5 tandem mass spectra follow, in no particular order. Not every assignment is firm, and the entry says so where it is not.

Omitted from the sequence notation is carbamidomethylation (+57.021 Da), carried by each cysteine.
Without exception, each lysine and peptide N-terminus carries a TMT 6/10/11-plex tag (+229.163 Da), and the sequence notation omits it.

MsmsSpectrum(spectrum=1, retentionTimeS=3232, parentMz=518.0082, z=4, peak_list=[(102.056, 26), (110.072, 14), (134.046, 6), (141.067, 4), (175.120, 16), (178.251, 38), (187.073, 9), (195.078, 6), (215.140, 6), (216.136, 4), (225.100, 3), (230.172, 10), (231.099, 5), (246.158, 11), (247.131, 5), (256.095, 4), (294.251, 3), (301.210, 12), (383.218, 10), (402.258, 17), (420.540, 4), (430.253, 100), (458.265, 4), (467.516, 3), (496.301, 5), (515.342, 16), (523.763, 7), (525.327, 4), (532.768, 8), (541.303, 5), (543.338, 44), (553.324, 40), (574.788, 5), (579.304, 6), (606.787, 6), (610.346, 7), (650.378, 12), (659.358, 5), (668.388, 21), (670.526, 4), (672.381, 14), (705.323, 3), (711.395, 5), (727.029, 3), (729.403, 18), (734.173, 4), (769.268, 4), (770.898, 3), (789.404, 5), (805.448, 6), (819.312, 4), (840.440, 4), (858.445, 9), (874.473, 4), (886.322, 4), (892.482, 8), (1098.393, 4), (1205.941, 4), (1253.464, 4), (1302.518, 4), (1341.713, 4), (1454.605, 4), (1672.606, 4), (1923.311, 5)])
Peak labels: none made
Best match: none found

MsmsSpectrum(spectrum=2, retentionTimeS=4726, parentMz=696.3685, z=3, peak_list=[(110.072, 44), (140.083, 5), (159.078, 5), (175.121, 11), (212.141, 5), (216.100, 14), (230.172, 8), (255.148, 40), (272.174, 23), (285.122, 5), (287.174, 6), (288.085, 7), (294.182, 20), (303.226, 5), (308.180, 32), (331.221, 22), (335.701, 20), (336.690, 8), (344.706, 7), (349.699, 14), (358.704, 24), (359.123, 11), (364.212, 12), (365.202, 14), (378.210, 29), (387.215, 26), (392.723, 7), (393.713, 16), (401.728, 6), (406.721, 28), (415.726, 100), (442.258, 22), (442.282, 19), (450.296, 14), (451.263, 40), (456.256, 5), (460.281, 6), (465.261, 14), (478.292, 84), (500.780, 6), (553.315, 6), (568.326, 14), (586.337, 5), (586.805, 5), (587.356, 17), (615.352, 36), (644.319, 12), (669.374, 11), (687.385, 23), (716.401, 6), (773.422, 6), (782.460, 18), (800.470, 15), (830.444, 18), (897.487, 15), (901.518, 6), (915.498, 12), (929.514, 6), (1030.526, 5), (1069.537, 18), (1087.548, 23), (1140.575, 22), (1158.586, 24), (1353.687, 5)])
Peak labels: none made
Best match: not identified

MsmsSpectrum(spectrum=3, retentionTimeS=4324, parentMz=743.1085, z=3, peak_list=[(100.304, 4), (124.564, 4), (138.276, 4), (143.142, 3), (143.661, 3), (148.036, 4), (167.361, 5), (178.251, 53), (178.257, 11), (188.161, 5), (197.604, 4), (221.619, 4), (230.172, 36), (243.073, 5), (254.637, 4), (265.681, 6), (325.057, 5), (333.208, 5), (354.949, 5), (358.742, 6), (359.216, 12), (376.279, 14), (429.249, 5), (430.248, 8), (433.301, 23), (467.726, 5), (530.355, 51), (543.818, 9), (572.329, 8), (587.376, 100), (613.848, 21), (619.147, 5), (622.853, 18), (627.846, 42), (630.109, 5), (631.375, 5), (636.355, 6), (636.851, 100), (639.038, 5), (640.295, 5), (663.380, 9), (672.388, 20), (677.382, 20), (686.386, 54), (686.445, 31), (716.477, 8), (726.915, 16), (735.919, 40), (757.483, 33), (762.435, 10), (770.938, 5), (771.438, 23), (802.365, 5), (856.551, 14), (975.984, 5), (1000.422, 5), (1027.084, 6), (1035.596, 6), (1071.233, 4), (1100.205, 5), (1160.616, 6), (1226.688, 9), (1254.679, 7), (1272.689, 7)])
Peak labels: y4 587.376, b7^2+ 636.851, b8^2+ 686.386, y3 530.355, b7-18^2+ 627.846, b9^2+ 735.919, whole tag 230.172, y6 757.483, y5 686.445, y2 433.301, b10^2+ 771.438, b8-18^2+ 677.382, b9-18^2+ 726.915, y1 376.279, y7 856.551, b1 359.216, b10-18^2+ 762.435, b5^2+ 543.818, b2 716.477, b6^2+ 572.329, b7 1272.689, b7-18 1254.679, b2^2+ 358.742, y3^2+ 265.681
Best match: EKP(ox)QEGEVVAVGPGK - fair, 70%

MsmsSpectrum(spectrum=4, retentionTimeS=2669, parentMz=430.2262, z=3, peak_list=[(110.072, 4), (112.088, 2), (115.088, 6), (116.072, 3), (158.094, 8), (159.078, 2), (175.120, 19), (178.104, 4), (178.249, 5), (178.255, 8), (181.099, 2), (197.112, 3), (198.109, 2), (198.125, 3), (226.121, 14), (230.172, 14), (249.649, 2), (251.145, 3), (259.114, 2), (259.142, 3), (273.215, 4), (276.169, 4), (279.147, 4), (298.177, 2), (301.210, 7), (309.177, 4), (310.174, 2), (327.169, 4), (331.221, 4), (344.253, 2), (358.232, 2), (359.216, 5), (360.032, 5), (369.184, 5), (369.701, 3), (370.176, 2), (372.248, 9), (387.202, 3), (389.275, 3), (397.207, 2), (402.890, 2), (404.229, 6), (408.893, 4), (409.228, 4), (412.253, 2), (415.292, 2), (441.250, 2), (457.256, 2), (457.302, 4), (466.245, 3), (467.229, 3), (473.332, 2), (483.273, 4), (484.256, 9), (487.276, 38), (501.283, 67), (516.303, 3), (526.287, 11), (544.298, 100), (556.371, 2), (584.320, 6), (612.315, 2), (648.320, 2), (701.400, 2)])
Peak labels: b4 544.298, y4 501.283, b3 487.276, y1 175.120, whole tag 230.172, int. PQ 226.121, b4-18 526.287, y4-17 484.256, b2 372.248, y1-17 158.094, b1 301.210, y5-64 584.320, y3 404.229, int. PQT 327.169, prec-64^3+ isotope 409.228, y2 276.169, y4-18 483.273, a1 273.215, prec-64^3+ 408.893, y2-17 259.142, y3-17 387.202, y4^2+ 251.145, int. PQ-28 198.125, a4 516.303, y5 648.320, a2 344.253, imm R-17 112.088
Best match: AADGPM(ox)PQTR - firm, 98%
PTMs: oxidation on M6 | Molecular formula: C50[13C]4H90N15[15N]O18S | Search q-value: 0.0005 | Protein: Elongation factor Tu (tuf, B8G1W4) | Specificity: one end was not made by the enzyme

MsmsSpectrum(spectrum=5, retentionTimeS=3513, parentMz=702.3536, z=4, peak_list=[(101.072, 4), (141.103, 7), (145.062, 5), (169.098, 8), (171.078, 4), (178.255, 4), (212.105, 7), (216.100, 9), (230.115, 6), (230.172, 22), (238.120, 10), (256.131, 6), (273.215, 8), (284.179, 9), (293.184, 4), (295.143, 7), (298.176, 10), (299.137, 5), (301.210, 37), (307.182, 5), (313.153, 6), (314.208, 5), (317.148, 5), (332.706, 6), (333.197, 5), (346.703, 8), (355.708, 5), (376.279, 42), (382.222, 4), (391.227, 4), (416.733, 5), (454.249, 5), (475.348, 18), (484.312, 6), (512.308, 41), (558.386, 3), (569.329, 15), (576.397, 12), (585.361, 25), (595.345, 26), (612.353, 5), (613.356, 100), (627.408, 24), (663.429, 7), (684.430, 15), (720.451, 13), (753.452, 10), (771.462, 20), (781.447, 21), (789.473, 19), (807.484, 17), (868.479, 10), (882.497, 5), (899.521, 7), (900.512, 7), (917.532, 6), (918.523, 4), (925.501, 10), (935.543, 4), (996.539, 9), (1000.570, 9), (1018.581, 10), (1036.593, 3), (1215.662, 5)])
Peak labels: none made
Best match: unassigned

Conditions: Source organism: Desulfitobacterium hafniense DCB-2. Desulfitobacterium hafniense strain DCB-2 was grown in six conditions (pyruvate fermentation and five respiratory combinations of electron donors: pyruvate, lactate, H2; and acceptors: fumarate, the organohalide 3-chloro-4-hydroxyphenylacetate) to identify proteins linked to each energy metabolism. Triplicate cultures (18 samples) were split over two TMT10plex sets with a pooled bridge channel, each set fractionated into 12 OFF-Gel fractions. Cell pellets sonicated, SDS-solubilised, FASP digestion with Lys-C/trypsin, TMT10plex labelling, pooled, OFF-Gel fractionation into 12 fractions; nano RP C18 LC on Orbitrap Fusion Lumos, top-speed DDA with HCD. The enzyme used for digestion was trypsin. The spectra come from Orbitrap Fusion Lumos, and fragmentation was by HCD.